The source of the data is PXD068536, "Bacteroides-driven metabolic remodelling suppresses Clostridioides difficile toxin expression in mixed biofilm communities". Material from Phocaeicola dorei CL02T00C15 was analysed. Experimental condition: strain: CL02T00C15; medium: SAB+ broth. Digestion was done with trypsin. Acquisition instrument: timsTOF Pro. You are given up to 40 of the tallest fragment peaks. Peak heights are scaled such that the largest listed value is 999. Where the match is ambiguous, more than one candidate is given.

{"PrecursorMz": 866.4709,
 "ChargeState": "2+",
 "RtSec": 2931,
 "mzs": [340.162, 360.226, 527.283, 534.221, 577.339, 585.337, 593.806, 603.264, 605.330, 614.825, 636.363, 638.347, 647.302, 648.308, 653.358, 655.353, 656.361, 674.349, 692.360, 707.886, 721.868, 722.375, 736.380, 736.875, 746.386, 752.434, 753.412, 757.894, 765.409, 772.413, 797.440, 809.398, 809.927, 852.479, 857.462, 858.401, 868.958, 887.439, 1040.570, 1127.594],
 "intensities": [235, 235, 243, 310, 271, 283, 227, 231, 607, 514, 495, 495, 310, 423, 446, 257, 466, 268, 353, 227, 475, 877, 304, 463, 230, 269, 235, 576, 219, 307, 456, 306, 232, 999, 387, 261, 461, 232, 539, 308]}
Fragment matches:
| m/z | ion |
|---|---|
| 1040.570 | y_9 |
| 1127.594 | y_10 +S |
| 605.330 | b_6 |
| 692.360 | b_7 +S |
| 797.440 | y_7-17 |
| 772.413 | y_14-18^2 |
| 674.349 | b_7-18 |
| 857.462 | p-18^2 |
Best hit: VASSFISPEQAIQNLK - 0.60; or anything else - 0.40
Neutral mass: 1730.927 Da